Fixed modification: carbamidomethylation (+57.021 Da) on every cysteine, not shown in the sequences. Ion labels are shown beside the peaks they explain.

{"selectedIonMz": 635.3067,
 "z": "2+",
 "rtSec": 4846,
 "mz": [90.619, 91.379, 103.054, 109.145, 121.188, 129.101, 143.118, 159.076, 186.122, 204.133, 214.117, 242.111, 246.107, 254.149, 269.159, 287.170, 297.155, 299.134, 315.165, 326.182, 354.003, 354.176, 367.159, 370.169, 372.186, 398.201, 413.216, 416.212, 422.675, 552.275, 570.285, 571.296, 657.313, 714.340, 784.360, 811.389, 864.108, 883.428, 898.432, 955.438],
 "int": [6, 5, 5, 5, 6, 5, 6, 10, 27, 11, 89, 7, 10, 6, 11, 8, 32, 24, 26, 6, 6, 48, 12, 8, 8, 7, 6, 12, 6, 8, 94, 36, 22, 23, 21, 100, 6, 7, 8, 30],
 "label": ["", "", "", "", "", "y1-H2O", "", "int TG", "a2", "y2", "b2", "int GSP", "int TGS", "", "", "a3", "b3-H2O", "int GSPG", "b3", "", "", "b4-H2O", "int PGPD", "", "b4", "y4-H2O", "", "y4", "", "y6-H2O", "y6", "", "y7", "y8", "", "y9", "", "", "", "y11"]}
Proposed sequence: [Carbamyl]-GLTGSPGSPGPDGK
Posterior probability: 0.99
Formula: C52H84N16O21; Matched intensity: 80%; Bond coverage: 9 of 13; Source protein: Collagen alpha-1(I) chain (COL1A1, P02452); Measured neutral mass: 1268.599 Da

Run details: Sampled organism(s): Homo sapiens. The sample: material: ectopic endometriotic stromal cells; method: SILAC spike-in standard, Q Exactive LC-MS/MS. The digest was prepared with trypsin. The experiment used HCD for fragmentation.